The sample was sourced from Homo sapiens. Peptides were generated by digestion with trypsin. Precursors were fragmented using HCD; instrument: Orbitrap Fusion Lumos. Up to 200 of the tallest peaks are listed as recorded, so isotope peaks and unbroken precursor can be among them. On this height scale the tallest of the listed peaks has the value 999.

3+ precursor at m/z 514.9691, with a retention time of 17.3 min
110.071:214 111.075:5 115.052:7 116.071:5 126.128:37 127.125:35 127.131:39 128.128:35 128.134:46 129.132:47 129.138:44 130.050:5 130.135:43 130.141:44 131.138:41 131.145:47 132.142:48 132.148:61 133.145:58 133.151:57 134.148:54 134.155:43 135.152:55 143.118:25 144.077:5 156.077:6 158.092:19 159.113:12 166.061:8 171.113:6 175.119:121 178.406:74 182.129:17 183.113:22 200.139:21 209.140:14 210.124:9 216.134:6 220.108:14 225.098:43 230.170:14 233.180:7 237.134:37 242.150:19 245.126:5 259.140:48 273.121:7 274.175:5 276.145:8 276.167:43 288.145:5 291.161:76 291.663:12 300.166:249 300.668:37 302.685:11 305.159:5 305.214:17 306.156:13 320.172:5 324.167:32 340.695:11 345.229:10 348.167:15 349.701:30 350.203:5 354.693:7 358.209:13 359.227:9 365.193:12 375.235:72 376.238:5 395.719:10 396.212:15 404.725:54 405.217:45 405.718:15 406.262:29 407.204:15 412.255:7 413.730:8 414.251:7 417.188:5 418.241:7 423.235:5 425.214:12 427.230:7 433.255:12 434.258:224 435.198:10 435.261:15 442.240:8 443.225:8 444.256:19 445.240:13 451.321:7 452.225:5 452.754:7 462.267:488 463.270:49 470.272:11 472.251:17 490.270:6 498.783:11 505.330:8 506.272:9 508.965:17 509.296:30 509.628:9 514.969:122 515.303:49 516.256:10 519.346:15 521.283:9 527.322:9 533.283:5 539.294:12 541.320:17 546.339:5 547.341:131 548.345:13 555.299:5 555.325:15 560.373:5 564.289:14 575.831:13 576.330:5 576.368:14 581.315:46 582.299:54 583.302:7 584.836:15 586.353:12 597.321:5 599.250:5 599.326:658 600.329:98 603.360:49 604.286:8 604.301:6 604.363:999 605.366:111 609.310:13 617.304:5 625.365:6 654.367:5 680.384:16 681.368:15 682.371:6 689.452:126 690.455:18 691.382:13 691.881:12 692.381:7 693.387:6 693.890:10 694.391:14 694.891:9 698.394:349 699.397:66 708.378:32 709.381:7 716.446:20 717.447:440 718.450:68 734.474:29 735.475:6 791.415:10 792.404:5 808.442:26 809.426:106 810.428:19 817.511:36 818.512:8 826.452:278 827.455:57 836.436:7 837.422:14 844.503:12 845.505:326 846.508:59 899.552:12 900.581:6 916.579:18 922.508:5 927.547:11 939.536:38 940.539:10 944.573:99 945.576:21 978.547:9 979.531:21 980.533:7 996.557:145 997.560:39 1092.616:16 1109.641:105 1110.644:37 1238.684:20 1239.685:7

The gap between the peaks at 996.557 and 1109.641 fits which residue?
It works out to 113.084, which fits leucine or isoleucine (L/I) (residue mass 113.084).

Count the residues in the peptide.
11 amino acid residues.

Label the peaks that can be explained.
175.119: y1 +R, 276.167: y2 +T, 375.235: y3 +V, 462.267: y4 +S, 599.326: y5 +H, 300.166: y5^2, 698.394: y6 +V, 349.701: y6^2, 826.452: y7 +Q, 413.730: y7^2, 939.536: y8 +I, 470.272: y8^2, 996.557: y9 +G, 498.783: y9^2, 1109.641: y10 +L, 555.325: y10^2, 434.258: b1 +[TMTpro]-E, 547.341: b2 +L, 604.363: b3 +G, 717.447: b4 +I, 845.505: b5 +Q, 944.573: b6 +V, 541.320: b7^2 +H, 584.836: b8^2 +S, 158.092: y1-NH3, 259.140: y2-NH3, 358.209: y3-NH3, 444.256: y4-H2O, 445.240: y4-NH3, 581.315: y5-H2O, 582.299: y5-NH3, 291.161: y5-H2O^2, 680.384: y6-H2O, 681.368: y6-NH3, 340.695: y6-H2O^2, 808.442: y7-H2O, 809.426: y7-NH3, 404.725: y7-H2O^2, 405.217: y7-NH3^2, 922.508: y8-NH3, 978.547: y9-H2O, 979.531: y9-NH3, 490.270: y9-NH3^2, 1092.616: y10-NH3, 586.353: b3-H2O, 927.547: b6-NH3, 575.831: b8-H2O^2, 625.365: b9-H2O^2, 406.262: a1, 519.346: a2, 576.368: a3, 689.452: a4, 817.511: a5, 916.579: a6, 508.965: precursor-H2O^3, 509.296: precursor-NH3^3, 514.969: precursor^3, 143.118: internal LG-CO, 171.113: internal LG, 209.140: internal VH-CO, 225.098: internal HS, 237.134: internal VH, 242.150: internal IQ, 306.156: internal VHS-H2O, 324.167: internal VHS, 365.193: internal QVH, 412.255: internal LGIQ, 423.235: internal VHSV, 425.214: internal HSVT, 452.225: internal QVHS, 110.071: H immonium, 305.214: tag ion, 126.128: reporter ion, 127.125: reporter ion, 127.131: reporter ion, 128.128: reporter ion, 128.134: reporter ion, 129.132: reporter ion, 129.138: reporter ion, 130.135: reporter ion, 130.141: reporter ion, 131.138: reporter ion, 131.145: reporter ion, 132.142: reporter ion, 132.148: reporter ion, 133.145: reporter ion, 133.151: reporter ion, 134.148: reporter ion, 134.155: reporter ion, 135.152: reporter ion, 111.075: H immonium+i, 291.663: y5-H2O^2+i, 300.668: y5^2+i, 350.203: y6^2+i, 376.238: y3+i, 405.718: y7-NH3^2+i, 435.261: b1+i, 463.270: y4+i, 509.628: precursor-NH3^3+i, 515.303: precursor^3+i, 548.345: b2+i, 576.330: b8-H2O^2+i, 583.302: y5-NH3+i, 600.329: y5+i, 605.366: b3+i, 682.371: y6-NH3+i, 690.455: a4+i, 699.397: y6+i, 718.450: b4+i, 810.428: y7-NH3+i, 818.512: a5+i, 827.455: y7+i, 846.508: b5+i, 940.539: y8+i, 945.576: b6+i, 980.533: y9-NH3+i, 997.560: y9+i, 1110.644: y10+i

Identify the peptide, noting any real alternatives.
[TMTpro]-ELGIQVHSVTR (near certain)

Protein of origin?
Probable ATP-dependent RNA helicase DDX27 (DDX27, Q96GQ7), residues 269 to 279.

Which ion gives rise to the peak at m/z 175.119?
m/z 175.119 corresponds to y1, i.e. the last residue (R), charge 1+.

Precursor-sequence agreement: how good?
That is an error of +0.3 ppm, since the calculated m/z is 514.9690.

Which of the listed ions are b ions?
b1, b2, b3, b4, b5, b6, b7 and b8.